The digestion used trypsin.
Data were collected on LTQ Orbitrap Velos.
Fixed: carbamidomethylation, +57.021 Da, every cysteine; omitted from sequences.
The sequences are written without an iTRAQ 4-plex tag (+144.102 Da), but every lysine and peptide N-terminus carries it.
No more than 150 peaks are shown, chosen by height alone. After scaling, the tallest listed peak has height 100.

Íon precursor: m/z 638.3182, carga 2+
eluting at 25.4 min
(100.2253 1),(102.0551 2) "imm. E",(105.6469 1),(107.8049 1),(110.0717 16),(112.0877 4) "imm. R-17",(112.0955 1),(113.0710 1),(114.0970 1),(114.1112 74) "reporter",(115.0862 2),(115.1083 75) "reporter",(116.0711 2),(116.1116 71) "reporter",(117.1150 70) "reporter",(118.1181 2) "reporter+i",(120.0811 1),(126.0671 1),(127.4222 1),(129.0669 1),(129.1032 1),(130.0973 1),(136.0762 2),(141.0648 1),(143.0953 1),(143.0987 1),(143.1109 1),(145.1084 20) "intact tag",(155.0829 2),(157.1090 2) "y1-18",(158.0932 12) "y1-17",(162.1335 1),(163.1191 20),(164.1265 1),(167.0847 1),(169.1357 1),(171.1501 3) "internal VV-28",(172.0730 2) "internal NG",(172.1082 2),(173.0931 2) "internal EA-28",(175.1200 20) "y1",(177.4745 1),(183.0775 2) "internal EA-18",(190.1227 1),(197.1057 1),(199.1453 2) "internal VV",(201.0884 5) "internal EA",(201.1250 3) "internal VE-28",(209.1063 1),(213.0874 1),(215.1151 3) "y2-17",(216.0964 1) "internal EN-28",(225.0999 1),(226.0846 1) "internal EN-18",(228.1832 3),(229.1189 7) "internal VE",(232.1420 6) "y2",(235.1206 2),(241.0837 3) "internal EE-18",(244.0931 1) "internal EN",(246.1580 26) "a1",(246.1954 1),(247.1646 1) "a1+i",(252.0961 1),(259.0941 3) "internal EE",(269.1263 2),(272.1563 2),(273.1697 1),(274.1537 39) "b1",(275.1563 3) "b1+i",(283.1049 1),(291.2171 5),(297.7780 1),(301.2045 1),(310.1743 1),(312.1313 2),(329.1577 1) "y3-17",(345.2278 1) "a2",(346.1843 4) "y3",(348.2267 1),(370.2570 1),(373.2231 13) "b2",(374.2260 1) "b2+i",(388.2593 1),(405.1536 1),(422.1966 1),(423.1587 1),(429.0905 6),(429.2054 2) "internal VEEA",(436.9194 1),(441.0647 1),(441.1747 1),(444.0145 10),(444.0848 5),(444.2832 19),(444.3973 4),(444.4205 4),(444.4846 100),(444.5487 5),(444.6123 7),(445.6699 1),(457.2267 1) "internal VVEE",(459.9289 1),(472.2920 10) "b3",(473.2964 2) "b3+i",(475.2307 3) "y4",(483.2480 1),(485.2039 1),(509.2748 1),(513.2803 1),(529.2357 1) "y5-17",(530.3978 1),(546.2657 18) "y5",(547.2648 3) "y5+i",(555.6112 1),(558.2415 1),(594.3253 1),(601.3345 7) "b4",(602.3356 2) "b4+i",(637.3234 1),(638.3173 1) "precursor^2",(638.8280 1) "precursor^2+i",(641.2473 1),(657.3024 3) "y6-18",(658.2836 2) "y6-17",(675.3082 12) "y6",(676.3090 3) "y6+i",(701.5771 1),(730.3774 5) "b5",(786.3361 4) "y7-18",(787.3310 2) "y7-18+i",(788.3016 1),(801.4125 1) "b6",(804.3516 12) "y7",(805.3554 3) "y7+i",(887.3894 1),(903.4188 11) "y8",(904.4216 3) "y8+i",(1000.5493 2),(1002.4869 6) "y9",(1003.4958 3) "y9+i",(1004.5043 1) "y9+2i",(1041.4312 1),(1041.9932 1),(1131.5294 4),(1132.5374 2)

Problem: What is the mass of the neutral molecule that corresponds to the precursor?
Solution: 1274.622 Da, calculated as (m/z − 1.00728) × 2.

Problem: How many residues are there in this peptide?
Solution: 10 residues.

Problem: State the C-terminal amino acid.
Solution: Arginine, symbol R.

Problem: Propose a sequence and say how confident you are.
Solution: EVVEEAENGR - 0.99

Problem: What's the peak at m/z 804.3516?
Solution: For m/z 804.3516, the assignment is y7: the last 7 residues (EEAENGR), charge 1+.